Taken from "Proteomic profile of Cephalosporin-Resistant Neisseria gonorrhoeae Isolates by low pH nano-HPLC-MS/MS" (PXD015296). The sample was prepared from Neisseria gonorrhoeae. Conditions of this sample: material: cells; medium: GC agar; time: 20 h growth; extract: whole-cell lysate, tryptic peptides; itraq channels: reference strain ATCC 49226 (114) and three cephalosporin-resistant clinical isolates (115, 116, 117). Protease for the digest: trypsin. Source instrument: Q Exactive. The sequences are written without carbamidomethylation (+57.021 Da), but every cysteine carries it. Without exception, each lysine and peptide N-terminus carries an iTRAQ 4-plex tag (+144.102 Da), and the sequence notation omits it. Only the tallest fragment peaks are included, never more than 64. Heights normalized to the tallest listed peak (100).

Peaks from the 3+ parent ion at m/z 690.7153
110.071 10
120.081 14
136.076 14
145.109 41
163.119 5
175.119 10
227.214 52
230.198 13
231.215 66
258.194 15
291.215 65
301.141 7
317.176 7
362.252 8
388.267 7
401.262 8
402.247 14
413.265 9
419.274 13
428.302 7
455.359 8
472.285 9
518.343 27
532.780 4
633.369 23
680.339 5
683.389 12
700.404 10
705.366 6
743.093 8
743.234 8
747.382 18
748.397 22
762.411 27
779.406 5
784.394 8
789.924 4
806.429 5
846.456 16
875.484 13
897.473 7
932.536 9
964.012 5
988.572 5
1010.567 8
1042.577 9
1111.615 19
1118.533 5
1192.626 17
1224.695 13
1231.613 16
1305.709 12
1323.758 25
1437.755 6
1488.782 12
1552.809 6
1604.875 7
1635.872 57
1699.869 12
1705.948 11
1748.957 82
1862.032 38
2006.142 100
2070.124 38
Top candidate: ILGM[+15.9949]GDVLTLIEDVQK with a sodium ion in place of a proton (+21.982 Da) (unlocalised)
Conf.: good
Neutral mass: 2069.124 Da
Explained peaks: 145.109: intact tag, 230.198: a1, 258.194: b1, 291.215: y1, 401.262: y2-H2O, 402.247: y2-NH3, 419.274: y2, 428.302: b3, 518.343: y3, 633.369: y4, 683.389: b6-CH4SO, 747.382: b6, 748.397: y12++, 784.394: y5, 846.456: b7, 897.473: y6, 1010.567: y7, 1042.577: b9-H2O, 1111.615: y8, 1224.695: y9, 1323.758: y10, 1437.755: b12, 1552.809: b13, 1635.872: y14-CH4SO, 1699.869: y14, 1748.957: y15-CH4SO